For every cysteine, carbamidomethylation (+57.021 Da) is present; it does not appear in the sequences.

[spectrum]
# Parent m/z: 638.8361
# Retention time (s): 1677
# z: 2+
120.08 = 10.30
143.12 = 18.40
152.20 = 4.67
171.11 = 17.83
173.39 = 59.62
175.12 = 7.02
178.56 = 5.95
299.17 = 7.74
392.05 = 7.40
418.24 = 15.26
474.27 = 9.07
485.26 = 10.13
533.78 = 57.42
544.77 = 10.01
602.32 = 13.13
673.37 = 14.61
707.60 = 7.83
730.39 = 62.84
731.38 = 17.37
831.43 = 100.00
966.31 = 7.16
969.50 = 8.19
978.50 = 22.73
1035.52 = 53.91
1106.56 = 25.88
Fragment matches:
- y1 +R, 175.12
- y4 +VAE, 474.27
- y5 +Q, 602.32
- y6 +A, 673.37
- y7 +G, 730.39
- y8 +T, 831.43
- y9 +F, 978.50
- y10 +G, 1035.52
- y11 +A, 1106.56
- b2 +GL, 171.11
- b4 +AG, 299.17
- a2, 143.12
- imm. F, 120.08
Possible identities:
- GLAGFTGAQVAER	0.99
Mass error: +0.4 ppm | Cleavages seen: 9 of 12 | Protein: Uncharacterized protein (FEAC_14060, A0A0D8FVC5) | Position in protein: 26-38 | Organism: Ferrimicrobium acidiphilum | Neutral mass: 1275.658 Da

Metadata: Biological source: Ferrimicrobium acidiphilum DSM 19497. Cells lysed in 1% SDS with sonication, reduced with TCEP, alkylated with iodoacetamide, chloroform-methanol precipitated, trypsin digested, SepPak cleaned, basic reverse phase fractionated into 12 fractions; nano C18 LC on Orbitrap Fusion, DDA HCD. The enzyme used for digestion was trypsin. Mass spectrometer Orbitrap Fusion, fragmentation HCD.